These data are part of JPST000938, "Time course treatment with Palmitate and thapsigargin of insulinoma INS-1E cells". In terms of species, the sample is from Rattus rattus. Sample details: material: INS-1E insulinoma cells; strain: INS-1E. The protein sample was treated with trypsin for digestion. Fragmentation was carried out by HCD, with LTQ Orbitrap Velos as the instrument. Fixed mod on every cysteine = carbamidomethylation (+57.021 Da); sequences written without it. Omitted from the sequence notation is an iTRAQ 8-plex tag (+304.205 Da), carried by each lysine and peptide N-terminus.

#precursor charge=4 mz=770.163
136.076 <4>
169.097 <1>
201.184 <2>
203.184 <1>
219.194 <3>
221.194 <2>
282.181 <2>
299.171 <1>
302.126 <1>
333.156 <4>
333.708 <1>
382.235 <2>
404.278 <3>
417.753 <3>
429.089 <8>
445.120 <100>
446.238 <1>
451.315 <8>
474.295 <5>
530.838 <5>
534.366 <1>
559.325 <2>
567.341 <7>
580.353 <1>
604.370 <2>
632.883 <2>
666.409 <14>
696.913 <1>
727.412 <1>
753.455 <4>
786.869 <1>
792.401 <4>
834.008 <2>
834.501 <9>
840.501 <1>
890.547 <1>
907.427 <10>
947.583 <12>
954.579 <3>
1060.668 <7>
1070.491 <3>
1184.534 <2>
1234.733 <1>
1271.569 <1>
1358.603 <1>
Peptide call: VYVPALIFGQLLTSSNYDDD[-18.0106]EK [weak, 40%] or VYVPALIFGQLLTSSNYDD[-18.0106]DEK [weak, 40%] or other [very weak, 20%]
Precursor neutral mass: 3076.623 Da
Assignments (best match): 136.076 -> imm. Y; 282.181 -> int PAL; 299.171 -> int GQL; 333.156 -> int FGQ; 404.278 -> b1; 446.238 -> int IFGQ; 451.315 -> y1; 567.341 -> b2; 580.353 -> y2; 666.409 -> b3; 786.869 -> y11^2; 792.401 -> y4; 834.501 -> b5; 907.427 -> y5; 947.583 -> b6; 1060.668 -> b7; 1070.491 -> y6; 1184.534 -> y7; 1271.569 -> y8; 1358.603 -> y9